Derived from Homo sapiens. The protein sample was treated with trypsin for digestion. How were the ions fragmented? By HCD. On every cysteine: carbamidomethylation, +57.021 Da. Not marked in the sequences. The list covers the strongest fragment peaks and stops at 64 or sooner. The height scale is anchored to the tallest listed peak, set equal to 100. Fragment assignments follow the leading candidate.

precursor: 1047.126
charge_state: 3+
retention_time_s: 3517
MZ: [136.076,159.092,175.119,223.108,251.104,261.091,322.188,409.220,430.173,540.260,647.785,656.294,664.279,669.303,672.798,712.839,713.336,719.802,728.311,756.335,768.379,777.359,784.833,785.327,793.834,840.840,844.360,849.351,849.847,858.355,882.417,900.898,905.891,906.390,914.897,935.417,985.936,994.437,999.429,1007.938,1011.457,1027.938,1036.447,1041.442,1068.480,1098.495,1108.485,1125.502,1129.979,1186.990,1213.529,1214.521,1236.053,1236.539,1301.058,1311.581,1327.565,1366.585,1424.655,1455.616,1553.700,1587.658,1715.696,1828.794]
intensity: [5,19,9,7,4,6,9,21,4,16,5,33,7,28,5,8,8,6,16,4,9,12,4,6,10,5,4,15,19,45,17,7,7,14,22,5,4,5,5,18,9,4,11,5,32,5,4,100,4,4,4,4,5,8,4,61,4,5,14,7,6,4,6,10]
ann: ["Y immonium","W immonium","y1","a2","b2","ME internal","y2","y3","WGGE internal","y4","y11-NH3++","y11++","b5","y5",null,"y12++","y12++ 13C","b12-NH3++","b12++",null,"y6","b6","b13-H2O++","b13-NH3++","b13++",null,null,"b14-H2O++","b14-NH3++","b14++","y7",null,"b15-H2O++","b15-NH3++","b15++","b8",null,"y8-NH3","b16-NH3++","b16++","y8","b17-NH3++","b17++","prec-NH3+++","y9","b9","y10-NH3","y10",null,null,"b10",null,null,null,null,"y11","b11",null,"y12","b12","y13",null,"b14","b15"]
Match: SYFEHIGTYDNQMEIWGGENVEMSFR
Estimated probability: 99%
Formula: C139H195N35O45S2
Calculated monoisotopic mass: 3138.3488 Da
Cleavages seen: 21 of 25
From protein: Polypeptide N-acetylgalactosaminyltransferase 6 (GALNT6, Q8NCL4)
Taxon: Homo sapiens